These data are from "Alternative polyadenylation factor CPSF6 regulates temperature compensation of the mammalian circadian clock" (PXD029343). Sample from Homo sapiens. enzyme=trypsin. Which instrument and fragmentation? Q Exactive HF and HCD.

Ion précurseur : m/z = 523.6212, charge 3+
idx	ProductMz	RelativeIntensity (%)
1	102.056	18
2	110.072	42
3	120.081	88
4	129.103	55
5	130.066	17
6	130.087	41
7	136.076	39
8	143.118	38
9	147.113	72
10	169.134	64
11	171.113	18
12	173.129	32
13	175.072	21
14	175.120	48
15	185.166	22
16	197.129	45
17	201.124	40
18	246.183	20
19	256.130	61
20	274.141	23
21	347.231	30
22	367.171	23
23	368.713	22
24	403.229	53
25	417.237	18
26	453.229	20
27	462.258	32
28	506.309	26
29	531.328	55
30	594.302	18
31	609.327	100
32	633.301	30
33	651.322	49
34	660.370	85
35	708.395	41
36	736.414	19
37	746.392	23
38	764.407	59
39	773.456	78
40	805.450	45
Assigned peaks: 147.113 (y(1) +K); 246.183 (y(2) +V); 347.231 (y(3) +T); 462.258 (y(4) +N[Deamidated]); 609.327 (y(5) +F); 708.395 (y(6) +V); 805.450 (y(7) +P); 403.229 (y(7) 2+); 594.302 (b(6)); 651.322 (b(7) +G); 764.407 (b(8) +L); 129.103 (y(1)-H2O); 130.087 (y(1)-NH3); 746.392 (b(8)-H2O); 736.414 (a(8)); 143.118 (internal LG-CO); 169.134 (internal PV-CO); 171.113 (internal LG); 173.129 (internal TV-CO); 197.129 (internal PV); 201.124 (internal TV); 110.072 (immonium H); 120.081 (immonium F)
Putative peptide: GGQTHLGLPVFN[Deamidated]TVK (confidence 99%)
Modifications: deamidation on N12 | Chemical formula: C71H113N19O21 | Backbone bonds with an ion: 9 of 14 | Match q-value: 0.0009 | From protein: Succinate--CoA ligase [ADP/GDP-forming] subunit alpha, mitochondrial (SUCLG1, P53597) | Location: 91-105 | Protein's organism: Homo sapiens | Neutral mass: 1567.842 Da